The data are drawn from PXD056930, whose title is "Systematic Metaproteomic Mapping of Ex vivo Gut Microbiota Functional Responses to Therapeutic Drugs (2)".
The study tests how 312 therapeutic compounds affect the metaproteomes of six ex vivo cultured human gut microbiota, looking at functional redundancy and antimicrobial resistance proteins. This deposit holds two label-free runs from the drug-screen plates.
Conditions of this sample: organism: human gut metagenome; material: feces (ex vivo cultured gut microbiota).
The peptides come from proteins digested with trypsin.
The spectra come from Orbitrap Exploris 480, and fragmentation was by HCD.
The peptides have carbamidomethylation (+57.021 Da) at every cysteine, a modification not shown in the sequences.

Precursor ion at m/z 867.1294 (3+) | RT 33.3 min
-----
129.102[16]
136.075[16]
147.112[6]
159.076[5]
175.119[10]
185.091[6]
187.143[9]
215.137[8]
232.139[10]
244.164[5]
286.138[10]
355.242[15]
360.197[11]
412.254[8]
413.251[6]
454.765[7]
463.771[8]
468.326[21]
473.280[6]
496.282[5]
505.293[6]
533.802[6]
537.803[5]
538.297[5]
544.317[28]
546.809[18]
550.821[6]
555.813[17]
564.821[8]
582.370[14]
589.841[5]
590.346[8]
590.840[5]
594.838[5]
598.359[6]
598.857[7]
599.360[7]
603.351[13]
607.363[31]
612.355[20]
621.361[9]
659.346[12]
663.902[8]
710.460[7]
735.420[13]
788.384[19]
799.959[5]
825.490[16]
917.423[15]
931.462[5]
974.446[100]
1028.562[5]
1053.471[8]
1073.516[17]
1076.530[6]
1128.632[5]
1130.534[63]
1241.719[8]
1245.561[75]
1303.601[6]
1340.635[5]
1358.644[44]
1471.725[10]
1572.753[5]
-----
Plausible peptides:
1. RVVINKDTTTIIDGVGEES[+27.9949]AIQGR (0.90)
Modifications: formylation on S19; Calculated monoisotopic mass: 2598.3613 Da; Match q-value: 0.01; Neutral mass: 2598.366 Da
Assigned peaks:
y9 974.446
y12 1245.561
y11 1130.534
y13 1358.644
y5 544.317
b4 468.326
b11-18(2+) 612.355
y7 788.384
b10-18(2+) 555.813
y10 1073.516
b7 825.490
y8 917.423
b3 355.242
b5 582.370
b13(2+) 735.420
y6 659.346
y3 360.197
int(IDG) 286.138
y2 232.139
y14 1471.725
y1 175.119
b11(2+) 621.361
int(TI-28) 187.143
int(TI) 215.137
b8(2+) 463.771
b10(2+) 564.821
b11 1241.719
b6 710.460
b8-18(2+) 454.765
b7(2+) 413.251
y4 473.280
b9-18(2+) 505.293
b10 1128.632
y13-18 1340.635